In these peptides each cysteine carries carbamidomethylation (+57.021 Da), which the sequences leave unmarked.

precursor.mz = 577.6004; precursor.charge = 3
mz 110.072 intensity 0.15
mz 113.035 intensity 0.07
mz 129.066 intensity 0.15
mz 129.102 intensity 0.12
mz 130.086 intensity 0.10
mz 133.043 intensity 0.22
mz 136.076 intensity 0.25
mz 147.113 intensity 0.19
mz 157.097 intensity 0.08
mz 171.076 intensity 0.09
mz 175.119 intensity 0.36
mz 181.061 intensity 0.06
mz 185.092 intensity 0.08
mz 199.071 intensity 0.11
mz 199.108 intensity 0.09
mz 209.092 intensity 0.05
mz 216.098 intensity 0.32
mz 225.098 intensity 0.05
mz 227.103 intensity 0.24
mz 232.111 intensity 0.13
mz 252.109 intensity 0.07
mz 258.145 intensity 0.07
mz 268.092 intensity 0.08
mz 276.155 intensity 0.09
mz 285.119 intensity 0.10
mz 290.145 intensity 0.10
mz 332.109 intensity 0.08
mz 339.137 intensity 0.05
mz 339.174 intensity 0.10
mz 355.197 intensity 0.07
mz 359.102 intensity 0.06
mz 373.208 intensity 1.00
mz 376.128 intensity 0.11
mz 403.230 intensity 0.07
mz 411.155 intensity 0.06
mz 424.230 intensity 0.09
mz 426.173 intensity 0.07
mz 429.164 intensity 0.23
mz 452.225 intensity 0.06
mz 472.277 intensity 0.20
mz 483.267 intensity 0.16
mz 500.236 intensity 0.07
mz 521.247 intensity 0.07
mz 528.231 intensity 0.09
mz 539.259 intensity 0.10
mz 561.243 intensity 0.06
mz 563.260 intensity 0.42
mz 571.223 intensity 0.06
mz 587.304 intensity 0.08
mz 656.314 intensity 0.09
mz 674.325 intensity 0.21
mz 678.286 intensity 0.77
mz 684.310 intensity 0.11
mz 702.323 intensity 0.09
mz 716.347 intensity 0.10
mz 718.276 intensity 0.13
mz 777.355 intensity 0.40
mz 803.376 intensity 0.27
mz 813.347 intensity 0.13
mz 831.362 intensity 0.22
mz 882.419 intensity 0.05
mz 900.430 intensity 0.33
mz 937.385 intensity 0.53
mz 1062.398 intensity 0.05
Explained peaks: 147.11: y1 +K, 276.16: y2 +E, 373.21: y3 +P, 472.28: y4 +V, 587.30: y5 +D, 716.35: y6 +E, 803.38: y7 +S, 900.43: y8 +P, 452.23: b4, 539.26: b5 +S, 702.32: b6 +Y, 831.36: b7 +E, 129.10: y1-18, 130.09: y1-17, 258.15: y2-18, 355.20: y3-18, 882.42: y8-18, 521.25: b5-18, 684.31: b6-18, 813.35: b7-18, 424.23: a4, 674.33: a6, 332.11: SED internal, 426.17: SNHS internal, 429.16: PSED internal, 528.23: PSEDV internal, 110.07: imm(H), 136.08: imm(Y)
Suggested sequence: LSNHSYEPSEDVPEK
Match confidence: almost certain, 99%
Precursor error: -0.1 ppm; Matched intensity: 45%; Backbone bonds with an ion: 11 of 14; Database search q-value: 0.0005; Order taken from the database: L1-H4

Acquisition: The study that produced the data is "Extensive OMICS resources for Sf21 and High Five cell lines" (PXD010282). Species listed for the study: Spodoptera frugiperda and Trichoplusia ni. Experimental condition: strain: Sf21; material: cells; extract: tryptic peptides, high pH reversed-phase prefractionated; method: MaxQuant Andromeda peak list, HCD FTMS. The proteins had been digested by trypsin. The peak lists were processed by MaxQuant, which moves fragments of known charge to their 1+ m/z.